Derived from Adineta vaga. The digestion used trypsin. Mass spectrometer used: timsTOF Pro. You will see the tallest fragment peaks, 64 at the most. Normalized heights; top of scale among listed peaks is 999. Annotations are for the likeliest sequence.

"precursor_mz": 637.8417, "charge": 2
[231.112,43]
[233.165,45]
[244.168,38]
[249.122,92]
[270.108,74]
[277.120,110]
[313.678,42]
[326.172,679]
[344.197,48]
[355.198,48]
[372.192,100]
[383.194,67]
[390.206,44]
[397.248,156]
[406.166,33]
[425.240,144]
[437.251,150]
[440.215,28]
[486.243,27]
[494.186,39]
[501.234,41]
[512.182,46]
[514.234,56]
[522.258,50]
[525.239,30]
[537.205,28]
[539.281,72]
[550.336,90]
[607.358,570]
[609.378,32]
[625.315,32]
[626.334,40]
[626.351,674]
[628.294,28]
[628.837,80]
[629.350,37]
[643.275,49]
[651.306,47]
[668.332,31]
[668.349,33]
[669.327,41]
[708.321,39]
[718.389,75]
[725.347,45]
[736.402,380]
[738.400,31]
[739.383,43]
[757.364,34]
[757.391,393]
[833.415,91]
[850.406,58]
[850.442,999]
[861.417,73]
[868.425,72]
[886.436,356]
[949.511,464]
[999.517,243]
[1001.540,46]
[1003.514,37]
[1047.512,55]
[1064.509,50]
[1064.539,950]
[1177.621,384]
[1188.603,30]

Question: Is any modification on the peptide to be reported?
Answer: Negative.

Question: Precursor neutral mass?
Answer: It is 1273.669 Da, since (m/z − 1.00728) × 2 gives that value.

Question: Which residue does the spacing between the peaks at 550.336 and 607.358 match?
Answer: The spacing of 57.022 matches glycine (G), whose residue mass is 57.021.

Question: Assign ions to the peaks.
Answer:
326.172	b3+
397.248	a4+
425.240	b4+
437.251	y3+
522.258	b5-NH3+
539.281	b5+
550.336	y4+
607.358	y5+
628.837	prec-H2O++
651.306	b6-NH3+
668.332	b6+
708.321	b7-NH3+
718.389	y6-H2O+
725.347	b7+
736.402	y6+
833.415	y7-NH3+
850.442	y7+
949.511	y8+
1047.512	y9-NH3+
1064.539	y9+
1177.621	y10+

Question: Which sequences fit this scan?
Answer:
  PLDVNEGIYVR (0.99)

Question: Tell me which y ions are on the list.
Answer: y3, y4, y5, y6, y7, y8, y9 and y10.

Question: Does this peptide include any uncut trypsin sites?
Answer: No, none.